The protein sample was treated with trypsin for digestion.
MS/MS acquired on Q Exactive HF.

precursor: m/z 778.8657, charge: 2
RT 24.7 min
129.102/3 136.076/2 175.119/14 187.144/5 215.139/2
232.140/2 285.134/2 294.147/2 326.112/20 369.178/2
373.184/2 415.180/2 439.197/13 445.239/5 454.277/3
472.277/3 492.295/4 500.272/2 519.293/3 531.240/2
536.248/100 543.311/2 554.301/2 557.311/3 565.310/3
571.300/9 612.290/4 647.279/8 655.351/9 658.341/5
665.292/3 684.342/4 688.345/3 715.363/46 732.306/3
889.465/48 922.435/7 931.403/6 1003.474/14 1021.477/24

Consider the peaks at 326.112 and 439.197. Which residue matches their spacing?
Difference 113.085, in line with leucine or isoleucine (L/I) (residue mass 113.084).

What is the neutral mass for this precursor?
M = (m/z − 1.00728) × 2 = 1555.717 Da.

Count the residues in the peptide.
13 residues long.

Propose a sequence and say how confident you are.
KEELASSFEPLC[+47.9847]R, fairly confident

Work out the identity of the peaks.
y1 (175.119), y2 (326.112), b3-18 (369.178), y3 (439.197), a4 (472.277), b4 (500.272), y4 (536.248), y5-18 (647.279), b6 (658.341), y5 (665.292), b9-18 (1003.474), b9 (1021.477)

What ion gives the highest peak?
Identity of m/z 536.248: y4 - the last 4 residues (PLCR), charge 1+.

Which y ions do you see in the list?
y1, y2, y3, y4 and y5.